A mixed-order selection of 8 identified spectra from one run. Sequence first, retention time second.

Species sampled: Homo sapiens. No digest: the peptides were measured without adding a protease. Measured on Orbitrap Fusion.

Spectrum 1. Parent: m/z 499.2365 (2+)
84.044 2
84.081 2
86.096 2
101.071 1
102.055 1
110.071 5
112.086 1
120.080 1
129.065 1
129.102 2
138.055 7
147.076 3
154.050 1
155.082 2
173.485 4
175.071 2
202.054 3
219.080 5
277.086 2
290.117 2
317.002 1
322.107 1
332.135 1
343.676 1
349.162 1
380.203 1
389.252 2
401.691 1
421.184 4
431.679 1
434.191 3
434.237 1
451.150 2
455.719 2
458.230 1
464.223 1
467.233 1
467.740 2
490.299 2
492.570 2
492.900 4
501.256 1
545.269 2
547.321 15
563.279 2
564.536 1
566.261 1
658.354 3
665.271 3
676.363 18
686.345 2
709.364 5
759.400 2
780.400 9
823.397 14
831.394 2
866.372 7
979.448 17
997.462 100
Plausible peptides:
  SSM[Oxidation]EGTTRL 99%
Peak annotations:
84.044 2 imm(E-H2O)
84.081 2 ?
86.096 2 imm(L/I)
101.071 1 ?
102.055 1 imm(E)
110.071 5 ?
112.086 1 imm(R-NH3)
120.080 1 ?
129.065 1 ?
129.102 2 ?
138.055 7 ?
147.076 3 a2
154.050 1 ?
155.082 2 ?
173.485 4 ?
175.071 2 b2
202.054 3 ?
219.080 5 ?
277.086 2 ?
290.117 2 ?
317.002 1 ?
322.107 1 b3
332.135 1 ?
343.676 1 ?
349.162 1 ?
380.203 1 ?
389.252 2 y3
401.691 1 ?
421.184 4 ?
431.679 1 ?
434.191 3 ?
434.237 1 ?
451.150 2 b4
455.719 2 y8(2+)
458.230 1 ?
464.223 1 ?
467.233 1 parent-CH4SO(2+)
467.740 2 ?
490.299 2 y4
492.570 2 ?
492.900 4 ?
501.256 1 ?
545.269 2 ?
547.321 15 y5
563.279 2 ?
564.536 1 ?
566.261 1 ?
658.354 3 y6-H2O
665.271 3 ?
676.363 18 y6
686.345 2 ?
709.364 5 ?
759.400 2 y7-CH4SO
780.400 9 ?
823.397 14 y7
831.394 2 ?
866.372 7 b8
979.448 17 ?
997.462 100 parent
Recorded at 24.2 min

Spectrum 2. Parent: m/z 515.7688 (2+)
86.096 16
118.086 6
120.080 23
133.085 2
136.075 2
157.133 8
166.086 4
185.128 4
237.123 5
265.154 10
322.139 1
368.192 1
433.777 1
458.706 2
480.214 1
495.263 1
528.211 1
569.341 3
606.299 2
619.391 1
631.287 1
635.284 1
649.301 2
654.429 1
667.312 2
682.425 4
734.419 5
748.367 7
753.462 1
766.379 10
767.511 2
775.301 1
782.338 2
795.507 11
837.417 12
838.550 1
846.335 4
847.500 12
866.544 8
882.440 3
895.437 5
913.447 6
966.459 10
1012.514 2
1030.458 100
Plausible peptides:
  LTYGTMVFV 98%
Peak annotations:
86.096 16 imm(L/I)
118.086 6 y1
120.080 23 imm(F)
133.085 2 ?
136.075 2 imm(Y)
157.133 8 ?
166.086 4 ?
185.128 4 ?
237.123 5 ?
265.154 10 y2
322.139 1 internal-TYG
368.192 1 ?
433.777 1 ?
458.706 2 ?
480.214 1 ?
495.263 1 y4
528.211 1 ?
569.341 3 ?
606.299 2 ?
619.391 1 ?
631.287 1 ?
635.284 1 ?
649.301 2 b6-H2O
654.429 1 ?
667.312 2 b6
682.425 4 ?
734.419 5 ?
748.367 7 b7-H2O
753.462 1 ?
766.379 10 b7
767.511 2 ?
775.301 1 ?
782.338 2 ?
795.507 11 ?
837.417 12 ?
838.550 1 ?
846.335 4 ?
847.500 12 ?
866.544 8 ?
882.440 3 ?
895.437 5 b8-H2O
913.447 6 b8
966.459 10 ?
1012.514 2 ?
1030.458 100 ?
Recorded at 96.6 min

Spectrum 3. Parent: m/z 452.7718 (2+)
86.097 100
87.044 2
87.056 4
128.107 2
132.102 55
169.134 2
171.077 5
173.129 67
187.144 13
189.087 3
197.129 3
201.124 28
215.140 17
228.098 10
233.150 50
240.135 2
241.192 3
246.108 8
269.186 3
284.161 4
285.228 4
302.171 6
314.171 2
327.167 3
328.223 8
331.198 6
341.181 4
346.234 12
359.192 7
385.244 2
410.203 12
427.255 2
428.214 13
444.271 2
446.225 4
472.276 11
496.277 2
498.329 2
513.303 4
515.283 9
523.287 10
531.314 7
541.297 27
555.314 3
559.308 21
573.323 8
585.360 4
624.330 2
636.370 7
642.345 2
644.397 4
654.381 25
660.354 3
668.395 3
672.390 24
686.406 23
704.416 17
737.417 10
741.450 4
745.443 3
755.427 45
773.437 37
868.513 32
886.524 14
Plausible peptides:
  SLTSGLLTI 98%
Peak annotations:
86.097 100 imm(L/I)
87.044 2 ?
87.056 4 ?
128.107 2 ?
132.102 55 y1
169.134 2 ?
171.077 5 internal-TS-H2O
173.129 67 a2
187.144 13 ?
189.087 3 internal-TS
197.129 3 ?
201.124 28 b2
215.140 17 y2-H2O
228.098 10 internal-TSG-H2O
233.150 50 y2
240.135 2 ?
241.192 3 ?
246.108 8 internal-TSG
269.186 3 ?
284.161 4 b3-H2O
285.228 4 ?
302.171 6 b3
314.171 2 ?
327.167 3 ?
328.223 8 y3-H2O
331.198 6 ?
341.181 4 ?
346.234 12 y3
359.192 7 internal-LTSG
385.244 2 internal-GLLT
410.203 12 ?
427.255 2 ?
428.214 13 b5-H2O
444.271 2 ?
446.225 4 b5
472.276 11 ?
496.277 2 ?
498.329 2 y5-H2O
513.303 4 ?
515.283 9 ?
523.287 10 ?
531.314 7 a6
541.297 27 b6-H2O
555.314 3 ?
559.308 21 b6
573.323 8 ?
585.360 4 y6-H2O
624.330 2 ?
636.370 7 ?
642.345 2 ?
644.397 4 a7
654.381 25 b7-H2O
660.354 3 ?
668.395 3 ?
672.390 24 b7
686.406 23 y7-H2O
704.416 17 y7
737.417 10 ?
741.450 4 ?
745.443 3 a8
755.427 45 b8-H2O
773.437 37 b8
868.513 32 ?
886.524 14 ?
Recorded at 95.7 min

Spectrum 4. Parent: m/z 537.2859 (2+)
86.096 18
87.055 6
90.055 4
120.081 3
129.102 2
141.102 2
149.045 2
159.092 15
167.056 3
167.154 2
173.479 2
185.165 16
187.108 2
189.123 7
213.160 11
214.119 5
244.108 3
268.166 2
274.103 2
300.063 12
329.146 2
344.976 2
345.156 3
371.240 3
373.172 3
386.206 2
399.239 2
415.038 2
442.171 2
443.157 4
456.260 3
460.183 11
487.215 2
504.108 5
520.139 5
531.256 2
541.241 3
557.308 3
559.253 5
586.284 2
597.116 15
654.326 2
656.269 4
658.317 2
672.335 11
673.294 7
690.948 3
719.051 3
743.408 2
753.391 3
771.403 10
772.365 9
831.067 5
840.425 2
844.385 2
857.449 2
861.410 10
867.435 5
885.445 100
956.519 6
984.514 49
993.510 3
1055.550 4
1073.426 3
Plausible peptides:
  VIWGTDVNVA 99%
Peak annotations:
86.096 18 imm(L/I)
87.055 6 imm(N)
90.055 4 y1
120.081 3 ?
129.102 2 ?
141.102 2 ?
149.045 2 ?
159.092 15 imm(W)
167.056 3 ?
167.154 2 ?
173.479 2 ?
185.165 16 a2
187.108 2 ?
189.123 7 y2
213.160 11 b2
214.119 5 internal-VN
244.108 3 internal-WG
268.166 2 ?
274.103 2 internal-GTD
300.063 12 ?
329.146 2 internal-DVN
344.976 2 ?
345.156 3 internal-WGT
371.240 3 a3
373.172 3 internal-GTDV
386.206 2 ?
399.239 2 b3
415.038 2 ?
442.171 2 ?
443.157 4 ?
456.260 3 b4
460.183 11 internal-WGTD
487.215 2 ?
504.108 5 ?
520.139 5 ?
531.256 2 ?
541.241 3 ?
557.308 3 b5
559.253 5 ?
586.284 2 ?
597.116 15 ?
654.326 2 b6-H2O
656.269 4 ?
658.317 2 ?
672.335 11 b6
673.294 7 ?
690.948 3 ?
719.051 3 ?
743.408 2 a7
753.391 3 b7-H2O
771.403 10 b7
772.365 9 ?
831.067 5 ?
840.425 2 ?
844.385 2 y8-NH3
857.449 2 a8
861.410 10 y8
867.435 5 b8-H2O
885.445 100 b8
956.519 6 a9
984.514 49 b9
993.510 3 ?
1055.550 4 ?
1073.426 3 ?
Recorded at 80.3 min

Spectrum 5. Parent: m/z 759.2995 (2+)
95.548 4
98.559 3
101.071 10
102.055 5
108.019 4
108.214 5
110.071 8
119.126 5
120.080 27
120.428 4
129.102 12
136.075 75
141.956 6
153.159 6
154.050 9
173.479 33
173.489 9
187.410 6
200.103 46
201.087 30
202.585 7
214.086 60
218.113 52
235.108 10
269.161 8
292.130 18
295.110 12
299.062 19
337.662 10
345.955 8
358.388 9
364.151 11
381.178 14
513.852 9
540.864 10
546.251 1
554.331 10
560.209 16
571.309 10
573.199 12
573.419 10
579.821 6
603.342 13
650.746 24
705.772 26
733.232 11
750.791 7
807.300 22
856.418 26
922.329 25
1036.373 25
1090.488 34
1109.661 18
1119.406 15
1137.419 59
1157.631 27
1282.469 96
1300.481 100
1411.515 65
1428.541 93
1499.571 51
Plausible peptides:
  FM[Oxidation]YDSFDNTYQA 99%
Peak annotations:
95.548 4 ?
98.559 3 ?
101.071 10 imm(Q)
102.055 5 ?
108.019 4 ?
108.214 5 ?
110.071 8 ?
119.126 5 ?
120.080 27 imm(F)
120.428 4 ?
129.102 12 ?
136.075 75 imm(Y)
141.956 6 ?
153.159 6 ?
154.050 9 ?
173.479 33 ?
173.489 9 ?
187.410 6 ?
200.103 46 y2-H2O
201.087 30 y2-NH3
202.585 7 ?
214.086 60 ?
218.113 52 y2
235.108 10 internal-SF
269.161 8 ?
292.130 18 internal-YQ
295.110 12 b2
299.062 19 ?
337.662 10 ?
345.955 8 ?
358.388 9 ?
364.151 11 y3-NH3
381.178 14 y3
513.852 9 ?
540.864 10 ?
546.251 1 ?
554.331 10 ?
560.209 16 ?
571.309 10 ?
573.199 12 b4
573.419 10 ?
579.821 6 ?
603.342 13 ?
650.746 24 ?
705.772 26 ?
733.232 11 ?
750.791 7 parent-NH3(2+)
807.300 22 b6
856.418 26 ?
922.329 25 b7
1036.373 25 b8
1090.488 34 ?
1109.661 18 ?
1119.406 15 b9-H2O
1137.419 59 b9
1157.631 27 ?
1282.469 96 b10-H2O
1300.481 100 b10
1411.515 65 b11-NH3
1428.541 93 b11
1499.571 51 ?
Recorded at 74.3 min

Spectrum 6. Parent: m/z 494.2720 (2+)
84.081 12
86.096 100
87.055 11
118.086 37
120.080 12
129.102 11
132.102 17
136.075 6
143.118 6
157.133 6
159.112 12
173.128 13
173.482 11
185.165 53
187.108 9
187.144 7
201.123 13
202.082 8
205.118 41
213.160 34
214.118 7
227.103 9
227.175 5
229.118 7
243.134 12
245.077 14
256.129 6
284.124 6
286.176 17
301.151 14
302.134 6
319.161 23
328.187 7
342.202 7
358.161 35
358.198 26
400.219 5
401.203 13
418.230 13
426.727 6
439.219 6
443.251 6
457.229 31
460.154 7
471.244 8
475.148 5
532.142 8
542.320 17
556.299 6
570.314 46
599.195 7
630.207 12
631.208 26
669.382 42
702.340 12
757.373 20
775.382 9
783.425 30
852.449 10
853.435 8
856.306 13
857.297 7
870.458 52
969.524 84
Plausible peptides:
  VLEDIVNSV 99%
Peak annotations:
84.081 12 ?
86.096 100 imm(L/I)
87.055 11 imm(N)
118.086 37 y1
120.080 12 ?
129.102 11 ?
132.102 17 ?
136.075 6 ?
143.118 6 ?
157.133 6 ?
159.112 12 ?
173.128 13 ?
173.482 11 ?
185.165 53 a2
187.108 9 y2-H2O
187.144 7 ?
201.123 13 internal-DI-CO
202.082 8 internal-NS
205.118 41 y2
213.160 34 b2
214.118 7 internal-VN
227.103 9 ?
227.175 5 ?
229.118 7 internal-DI
243.134 12 internal-LE
245.077 14 internal-ED
256.129 6 ?
284.124 6 ?
286.176 17 ?
301.151 14 y3-H2O
302.134 6 y3-NH3
319.161 23 y3
328.187 7 internal-DIV
342.202 7 b3
358.161 35 internal-LED
358.198 26 ?
400.219 5 y4-H2O
401.203 13 y4-NH3
418.230 13 y4
426.727 6 ?
439.219 6 b4-H2O
443.251 6 ?
457.229 31 b4
460.154 7 ?
471.244 8 internal-LEDI
475.148 5 ?
532.142 8 ?
542.320 17 a5
556.299 6 ?
570.314 46 b5
599.195 7 ?
630.207 12 ?
631.208 26 ?
669.382 42 b6
702.340 12 ?
757.373 20 y7-H2O
775.382 9 y7
783.425 30 b7
852.449 10 b8-H2O
853.435 8 b8-NH3
856.306 13 ?
857.297 7 ?
870.458 52 b8
969.524 84 ?
Recorded at 80.5 min

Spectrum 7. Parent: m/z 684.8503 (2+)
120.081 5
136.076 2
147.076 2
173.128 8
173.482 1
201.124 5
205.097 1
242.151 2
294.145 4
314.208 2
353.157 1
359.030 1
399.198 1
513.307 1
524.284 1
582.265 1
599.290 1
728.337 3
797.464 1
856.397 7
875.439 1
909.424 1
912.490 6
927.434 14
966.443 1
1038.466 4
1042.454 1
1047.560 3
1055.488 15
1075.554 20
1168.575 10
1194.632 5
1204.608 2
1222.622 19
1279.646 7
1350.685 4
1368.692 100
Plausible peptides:
  SLIQAQRDYFGA 99%
Peak annotations:
120.081 5 imm(F)
136.076 2 imm(Y)
147.076 2 y2
173.128 8 a2
173.482 1 ?
201.124 5 b2
205.097 1 internal-FG
242.151 2 internal-IQ
294.145 4 y3
314.208 2 b3
353.157 1 ?
359.030 1 ?
399.198 1 ?
513.307 1 b5
524.284 1 ?
582.265 1 internal-RDYF
599.290 1 ?
728.337 3 y6
797.464 1 b7
856.397 7 y7
875.439 1 ?
909.424 1 y8-H2O
912.490 6 b8
927.434 14 y8
966.443 1 ?
1038.466 4 y9-NH3
1042.454 1 ?
1047.560 3 a9
1055.488 15 y9
1075.554 20 b9
1168.575 10 y10
1194.632 5 a10
1204.608 2 b10-H2O
1222.622 19 b10
1279.646 7 b11
1350.685 4 ?
1368.692 100 parent
Recorded at 66.1 min

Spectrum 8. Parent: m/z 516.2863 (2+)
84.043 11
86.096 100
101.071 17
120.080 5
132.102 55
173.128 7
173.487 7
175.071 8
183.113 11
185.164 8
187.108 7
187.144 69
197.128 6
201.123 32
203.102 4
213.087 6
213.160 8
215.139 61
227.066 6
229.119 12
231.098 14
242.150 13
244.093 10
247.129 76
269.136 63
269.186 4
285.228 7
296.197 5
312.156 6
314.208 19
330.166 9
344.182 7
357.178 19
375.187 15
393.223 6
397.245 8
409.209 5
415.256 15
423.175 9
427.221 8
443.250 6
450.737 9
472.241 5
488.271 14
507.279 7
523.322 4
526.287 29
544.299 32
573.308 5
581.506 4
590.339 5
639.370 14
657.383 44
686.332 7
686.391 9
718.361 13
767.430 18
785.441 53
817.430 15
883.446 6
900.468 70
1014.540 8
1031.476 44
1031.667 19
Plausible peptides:
  TLVTELQDL 99%
Peak annotations:
84.043 11 ?
86.096 100 imm(L/I)
101.071 17 imm(Q)
120.080 5 ?
132.102 55 y1
173.128 7 internal-VT-CO
173.487 7 ?
175.071 8 ?
183.113 11 internal-VT-H2O
185.164 8 internal-LV-CO
187.108 7 ?
187.144 69 a2
197.128 6 b2-H2O
201.123 32 internal-VT
203.102 4 internal-TE-CO
213.087 6 internal-TE-H2O
213.160 8 internal-LV
215.139 61 b2
227.066 6 ?
229.119 12 y2-H2O
231.098 14 internal-TE
242.150 13 internal-LQ
244.093 10 internal-QD
247.129 76 y2
269.136 63 ?
269.186 4 ?
285.228 7 ?
296.197 5 b3-H2O
312.156 6 internal-VTE-H2O
314.208 19 b3
330.166 9 internal-VTE
344.182 7 internal-TEL
357.178 19 y3-H2O
375.187 15 y3
393.223 6 ?
397.245 8 b4-H2O
409.209 5 ?
415.256 15 b4
423.175 9 ?
427.221 8 ?
443.250 6 internal-LVTE
450.737 9 ?
472.241 5 internal-TELQ
488.271 14 y4
507.279 7 parent-H2O(2+)
523.322 4 ?
526.287 29 b5-H2O
544.299 32 b5
573.308 5 ?
581.506 4 ?
590.339 5 ?
639.370 14 b6-H2O
657.383 44 b6
686.332 7 ?
686.391 9 ?
718.361 13 y6
767.430 18 b7-H2O
785.441 53 b7
817.430 15 y7
883.446 6 b8-NH3
900.468 70 b8
1014.540 8 ?
1031.476 44 ?
1031.667 19 ?
Recorded at 93.3 min